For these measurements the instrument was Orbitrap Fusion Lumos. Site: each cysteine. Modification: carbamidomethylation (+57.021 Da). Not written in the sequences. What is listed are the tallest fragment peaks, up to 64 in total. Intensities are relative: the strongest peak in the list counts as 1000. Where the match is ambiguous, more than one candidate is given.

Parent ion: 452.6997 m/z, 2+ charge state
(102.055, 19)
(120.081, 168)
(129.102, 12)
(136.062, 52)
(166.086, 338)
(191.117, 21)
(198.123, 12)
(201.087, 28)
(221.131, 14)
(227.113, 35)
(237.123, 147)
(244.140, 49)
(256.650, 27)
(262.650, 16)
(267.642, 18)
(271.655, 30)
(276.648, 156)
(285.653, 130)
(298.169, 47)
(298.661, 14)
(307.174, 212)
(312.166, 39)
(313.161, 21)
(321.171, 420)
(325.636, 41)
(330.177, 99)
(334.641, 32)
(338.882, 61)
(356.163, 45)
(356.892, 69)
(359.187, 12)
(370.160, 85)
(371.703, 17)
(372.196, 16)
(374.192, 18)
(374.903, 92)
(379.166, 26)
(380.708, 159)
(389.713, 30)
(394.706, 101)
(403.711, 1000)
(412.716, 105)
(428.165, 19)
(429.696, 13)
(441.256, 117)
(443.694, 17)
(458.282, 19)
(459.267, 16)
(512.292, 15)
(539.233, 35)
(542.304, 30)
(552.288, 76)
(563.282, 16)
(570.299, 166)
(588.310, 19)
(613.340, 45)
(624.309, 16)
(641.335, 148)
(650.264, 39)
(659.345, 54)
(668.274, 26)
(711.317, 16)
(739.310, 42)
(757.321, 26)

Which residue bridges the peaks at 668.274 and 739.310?
The spacing of 71.036 matches alanine (A), whose residue mass is 71.037.

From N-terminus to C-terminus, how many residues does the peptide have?
Number of residues: 7.

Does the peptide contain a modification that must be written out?
Reportable modification: yes; phosphorylation on S3.

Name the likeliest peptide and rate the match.
SRS[+79.9663]KEAF
Assignment confidence: very strong, 98%

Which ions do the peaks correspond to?
E immonium 102.055, F immonium 120.081, y1 166.086, EA internal 201.087, b4-H3PO4^2 221.131, b2-NH3 227.113, y2 237.123, b2 244.140, b5-H3PO4^2 285.653, b3-H3PO4 313.161, b6-H3PO4^2 321.171, b5-H2O^2 325.636, b5^2 334.641, b6^2 370.160, precursor-H3PO4^2 403.711, b4-H3PO4 441.256, precursor-H2O^2 443.694, b4 539.233, y5-H3PO4 563.282, b5-H3PO4 570.299, b6-H3PO4 641.335, b5-H2O 650.264, b5 668.274, a6 711.317, b6 739.310

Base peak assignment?
Assignment for m/z 403.711: precursor-H3PO4^2, i.e. the whole peptide after loss of phosphoric acid.